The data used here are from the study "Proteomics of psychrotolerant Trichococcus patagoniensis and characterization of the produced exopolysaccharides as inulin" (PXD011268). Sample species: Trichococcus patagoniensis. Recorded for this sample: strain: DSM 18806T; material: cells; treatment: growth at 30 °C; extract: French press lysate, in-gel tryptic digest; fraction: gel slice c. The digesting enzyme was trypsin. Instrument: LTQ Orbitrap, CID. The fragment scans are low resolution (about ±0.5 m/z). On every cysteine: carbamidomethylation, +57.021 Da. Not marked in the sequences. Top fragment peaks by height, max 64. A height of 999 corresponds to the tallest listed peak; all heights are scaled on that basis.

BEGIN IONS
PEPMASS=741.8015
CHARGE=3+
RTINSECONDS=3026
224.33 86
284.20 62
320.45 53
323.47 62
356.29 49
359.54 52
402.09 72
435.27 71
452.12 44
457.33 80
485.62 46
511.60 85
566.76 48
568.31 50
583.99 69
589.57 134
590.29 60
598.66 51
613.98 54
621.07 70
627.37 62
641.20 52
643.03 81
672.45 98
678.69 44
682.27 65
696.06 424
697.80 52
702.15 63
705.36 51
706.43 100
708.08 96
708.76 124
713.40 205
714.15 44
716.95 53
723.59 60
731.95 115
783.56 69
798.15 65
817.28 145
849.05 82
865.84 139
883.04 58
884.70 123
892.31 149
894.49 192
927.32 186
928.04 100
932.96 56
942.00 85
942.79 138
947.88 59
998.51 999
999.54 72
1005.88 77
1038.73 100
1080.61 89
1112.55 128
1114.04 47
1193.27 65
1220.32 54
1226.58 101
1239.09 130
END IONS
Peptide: VKIVSSIASLIGETPIIKLNK, probability 90%
Modifications: none
Formula: C102H183N25O29
Theoretical neutral mass: 2222.3614 Da
Precursor error: +9.6 ppm
Intensity explained: 25%
Source protein: Cysteine synthase (C8U37_10336, A0A2T5IP97)
Species: Trichococcus patagoniensis
Measured neutral mass: 2222.383 Da
Stretches of unproven order: V1-I3, S6-A8, S9-I11, G12-K21
Fragment ions: y19^2 or b10 (998.51), y13^2 (713.40), y17^2 (892.31), y10 (1112.55), y18^2 (942.00), y16^2 (849.05)